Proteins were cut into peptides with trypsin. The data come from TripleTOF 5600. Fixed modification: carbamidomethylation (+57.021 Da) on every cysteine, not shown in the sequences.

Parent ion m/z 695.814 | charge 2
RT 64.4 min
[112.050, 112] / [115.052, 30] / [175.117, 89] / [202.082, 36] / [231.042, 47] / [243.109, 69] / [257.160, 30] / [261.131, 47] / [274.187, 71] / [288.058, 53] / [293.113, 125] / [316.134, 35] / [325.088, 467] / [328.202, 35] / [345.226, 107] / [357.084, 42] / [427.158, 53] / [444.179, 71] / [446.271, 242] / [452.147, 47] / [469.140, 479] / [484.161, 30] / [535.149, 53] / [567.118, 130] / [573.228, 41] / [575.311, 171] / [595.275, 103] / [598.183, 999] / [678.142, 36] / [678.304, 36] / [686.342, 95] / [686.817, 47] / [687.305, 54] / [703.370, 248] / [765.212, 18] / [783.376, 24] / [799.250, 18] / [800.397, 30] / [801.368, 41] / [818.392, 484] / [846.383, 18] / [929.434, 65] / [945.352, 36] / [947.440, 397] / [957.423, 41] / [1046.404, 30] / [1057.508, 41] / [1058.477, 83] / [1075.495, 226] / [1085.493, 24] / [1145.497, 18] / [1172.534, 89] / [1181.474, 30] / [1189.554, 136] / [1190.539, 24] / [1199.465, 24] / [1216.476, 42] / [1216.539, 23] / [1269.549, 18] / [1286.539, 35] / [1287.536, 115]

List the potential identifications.
NSNQEDQETAVR
Probability: 0.99
Could also be: n/a

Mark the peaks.
* 175.12 = y1
* 202.08 = b2
* 243.11 = int NQ
* 257.16 = y2-NH3
* 274.19 = y2
* 328.20 = y3-NH3
* 345.23 = y3
* 427.16 = b4-NH3
* 444.18 = b4
* 446.27 = y4
* 573.23 = b5
* 575.31 = y5
* 595.28 = y10²⁺
* 686.34 = y6-NH3
* 686.82 = precursor-H2O²⁺
* 687.31 = precursor-NH3²⁺
* 703.37 = y6
* 800.40 = y7-H2O
* 801.37 = y7-NH3
* 818.39 = y7
* 929.43 = y8-H2O
* 945.35 = b8
* 947.44 = y8
* 1046.40 = b9
* 1057.51 = y9-H2O
* 1058.48 = y9-NH3
* 1075.50 = y9
* 1172.53 = y10-NH3
* 1189.55 = y10
* 1199.47 = b11-NH3

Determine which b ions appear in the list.
b2, b4, b5, b8 and b9.

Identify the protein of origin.
Villin-3 (VLN3, O81645), residues 445 to 456 (other genes whose proteins hold it: 4).

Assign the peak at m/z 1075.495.
The peak at m/z 1075.495 is assigned to y9, which represents the last 9 residues (QEDQETAVR), charge 1+.